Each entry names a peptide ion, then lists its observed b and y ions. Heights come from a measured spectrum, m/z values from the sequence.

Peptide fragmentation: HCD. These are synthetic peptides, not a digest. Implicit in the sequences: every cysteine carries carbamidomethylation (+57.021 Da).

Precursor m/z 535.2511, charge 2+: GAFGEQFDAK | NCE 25
129.0659 ... 80 "b2"
147.1128 ... 40 "y1"
218.1499 ... 130 "y2"
276.1343 ... 100 "b3"
333.1768 ... 50 "y3"
462.1983 ... 80 "b5"
471.2218 ... 999 "y8 2+"
480.2453 ... 100 "y4"
506.7404 ... 30 "y9 2+"
608.3038 ... 150 "y5"
737.3464 ... 190 "y6"
794.3679 ... 819 "y7"
852.3522 ... 20 "b8"
923.3893 ... 20 "b9"
941.4363 ... 250 "y8"

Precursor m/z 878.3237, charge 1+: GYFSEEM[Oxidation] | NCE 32
166.0532 ... 999 "y1"
221.0921 ... 397 "b2"
295.0958 ... 487 "y2"
368.1605 ... 243 "b3"
455.1925 ... 154 "b4"
511.1704 ... 179 "y4"
658.2389 ... 51 "y5"

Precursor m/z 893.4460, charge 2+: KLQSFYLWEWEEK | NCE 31
147.1128 ... 318 "y1"
242.1863 ... 272 "b2"
276.1554 ... 590 "y2"
370.2449 ... 318 "b3"
405.1980 ... 363 "y3"
457.2769 ... 136 "b4"
591.2773 ... 999 "y4"
604.3453 ... 318 "b5"
720.3199 ... 681 "y5"
755.8719 ... 45 "b11 2+"
767.4086 ... 227 "b6"
880.4927 ... 454 "b7"
906.3992 ... 908 "y6"
1019.4833 ... 681 "y7"
1066.5720 ... 318 "b8"
1182.5466 ... 727 "y8"
1195.6146 ... 590 "b9"
1329.6150 ... 409 "y9"
1381.6940 ... 182 "b10"
1416.6471 ... 863 "y10"
1510.7366 ... 272 "b11"
1544.7056 ... 590 "y11"
1639.7792 ... 136 "b12"
1657.7897 ... 454 "y12"

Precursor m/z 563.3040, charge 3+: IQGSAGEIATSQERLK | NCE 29
147.1128 ... 20 "y1"
242.1499 ... 200 "b2"
299.1714 ... 20 "b3"
416.2980 ... 20 "y3"
431.2431 ... 30 "y7 2+"
466.7616 ... 30 "y8 2+"
523.3036 ... 60 "y9 2+"
545.3406 ... 20 "y4"
587.8250 ... 30 "y10 2+"
616.3357 ... 170 "y11 2+"
643.3046 ... 30 "b7"
651.8542 ... 100 "y12 2+"
673.3992 ... 30 "y5"
695.3702 ... 70 "y13 2+"
723.8810 ... 999 "y14 2+"
760.4312 ... 80 "y6"
787.9103 ... 200 "y15 2+"
861.4789 ... 150 "y7"
932.5160 ... 190 "y8"
1045.6000 ... 70 "y9"
1174.6426 ... 10 "y10"
1231.6641 ... 20 "y11"

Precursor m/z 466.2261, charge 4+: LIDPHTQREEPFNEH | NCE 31
156.0768 ... 330 "y1"
227.1754 ... 90 "b2"
285.1194 ... 30 "y2"
322.1454 ... 30 "y5 2+"
342.2024 ... 100 "b3"
399.1623 ... 30 "y3"
475.2165 ... 390 "y11 3+"
507.5674 ... 999 "y12 3+"
545.9097 ... 90 "y13 3+"
583.6044 ... 80 "y14 3+"
593.2678 ... 40 "y9 2+"
643.2834 ... 90 "y5"
643.7916 ... 310 "y10 2+"
712.3211 ... 140 "y11 2+"
760.8475 ... 140 "y12 2+"
818.3610 ... 20 "y13 2+"

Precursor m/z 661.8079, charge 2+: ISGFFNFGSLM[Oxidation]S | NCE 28
106.0499 ... 110 "y1"
201.1234 ... 350 "b2"
253.0853 ... 999 "y2"
258.1448 ... 150 "b3"
366.1693 ... 200 "y3"
453.2014 ... 60 "y4"
510.2228 ... 170 "y5"
657.2913 ... 260 "y6"
666.3246 ... 160 "b6"
813.3930 ... 140 "b7"
870.4145 ... 60 "b8"
957.4465 ... 180 "b9"
1070.5305 ... 190 "b10"

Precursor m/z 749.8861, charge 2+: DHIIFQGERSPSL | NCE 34
110.0706 ... 40 "imm. H"
253.0931 ... 999 "b2"
316.1867 ... 40 "y3"
366.1772 ... 519 "b3"
403.2187 ... 10 "y4"
479.2613 ... 70 "b4"
559.3198 ... 40 "y5"
626.3297 ... 20 "b5"
688.3624 ... 10 "y6"
745.3839 ... 110 "y7"
873.4424 ... 100 "y8"
1020.5109 ... 340 "y9"
1133.5950 ... 360 "y10"
1246.6790 ... 150 "y11"